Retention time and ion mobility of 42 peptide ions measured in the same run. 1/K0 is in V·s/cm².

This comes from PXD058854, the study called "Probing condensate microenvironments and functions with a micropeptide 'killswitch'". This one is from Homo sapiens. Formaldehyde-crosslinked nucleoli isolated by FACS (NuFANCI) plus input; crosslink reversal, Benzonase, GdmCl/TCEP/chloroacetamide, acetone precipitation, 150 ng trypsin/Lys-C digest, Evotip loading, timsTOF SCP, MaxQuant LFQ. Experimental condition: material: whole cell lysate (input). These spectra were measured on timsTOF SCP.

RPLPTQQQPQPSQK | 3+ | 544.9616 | 12.7 min | 0.813
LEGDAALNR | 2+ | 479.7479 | 15.8 min | 0.813
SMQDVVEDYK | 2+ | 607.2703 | 26.7 min | 0.912
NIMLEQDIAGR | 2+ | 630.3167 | 32.9 min | 0.906
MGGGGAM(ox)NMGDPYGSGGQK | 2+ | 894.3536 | 24.2 min | 1.049
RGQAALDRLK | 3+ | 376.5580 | 13.6 min | 0.718
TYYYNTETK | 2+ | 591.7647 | 15.9 min | 0.926
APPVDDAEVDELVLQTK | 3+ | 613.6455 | 42.5 min | 0.878
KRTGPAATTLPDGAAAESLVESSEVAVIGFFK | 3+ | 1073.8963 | 61.9 min | 1.194
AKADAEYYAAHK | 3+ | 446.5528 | 11.7 min | 0.751
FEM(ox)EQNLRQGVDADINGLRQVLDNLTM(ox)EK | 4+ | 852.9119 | 60.2 min | 1.029
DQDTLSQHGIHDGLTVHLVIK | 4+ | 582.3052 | 37.0 min | 0.841
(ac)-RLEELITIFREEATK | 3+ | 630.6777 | 40.2 min | 0.912
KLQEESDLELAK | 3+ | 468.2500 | 22.8 min | 0.748
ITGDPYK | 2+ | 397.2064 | 13.5 min | 0.726
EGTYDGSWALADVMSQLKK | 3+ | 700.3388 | 52.1 min | 0.965
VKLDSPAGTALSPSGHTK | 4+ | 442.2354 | 21.7 min | 0.778
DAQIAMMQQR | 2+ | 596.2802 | 23.6 min | 0.874
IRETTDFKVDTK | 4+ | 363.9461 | 17.8 min | 0.709
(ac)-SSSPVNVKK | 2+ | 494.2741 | 13.6 min | 0.828
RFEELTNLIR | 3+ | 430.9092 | 38.6 min | 0.745
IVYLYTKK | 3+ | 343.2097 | 20.9 min | 0.672
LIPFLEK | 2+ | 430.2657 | 42.3 min | 0.769
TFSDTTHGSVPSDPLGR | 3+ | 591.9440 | 27.2 min | 0.812
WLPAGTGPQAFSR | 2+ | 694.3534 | 35.4 min | 0.956
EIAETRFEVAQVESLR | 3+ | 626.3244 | 37.2 min | 0.877
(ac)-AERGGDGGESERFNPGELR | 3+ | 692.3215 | 25.5 min | 0.949
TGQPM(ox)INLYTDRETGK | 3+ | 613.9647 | 29.4 min | 0.820
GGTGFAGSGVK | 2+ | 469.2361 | 15.2 min | 0.795
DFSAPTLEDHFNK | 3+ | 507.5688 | 32.6 min | 0.802
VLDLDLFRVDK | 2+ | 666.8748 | 46.5 min | 0.972
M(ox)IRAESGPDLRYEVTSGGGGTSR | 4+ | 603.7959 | 24.3 min | 0.881
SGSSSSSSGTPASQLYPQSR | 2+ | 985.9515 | 22.1 min | 1.125
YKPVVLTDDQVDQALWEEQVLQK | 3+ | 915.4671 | 46.9 min | 1.010
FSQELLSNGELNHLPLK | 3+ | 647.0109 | 42.6 min | 0.892
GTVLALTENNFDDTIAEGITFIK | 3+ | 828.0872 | 62.1 min | 1.077
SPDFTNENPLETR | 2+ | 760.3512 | 31.7 min | 1.005
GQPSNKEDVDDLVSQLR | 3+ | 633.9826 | 35.4 min | 0.891
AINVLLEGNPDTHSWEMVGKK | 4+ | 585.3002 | 40.1 min | 0.836
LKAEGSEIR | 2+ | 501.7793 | 12.2 min | 0.842
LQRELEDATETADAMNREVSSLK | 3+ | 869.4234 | 39.8 min | 1.109
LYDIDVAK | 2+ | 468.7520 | 28.0 min | 0.821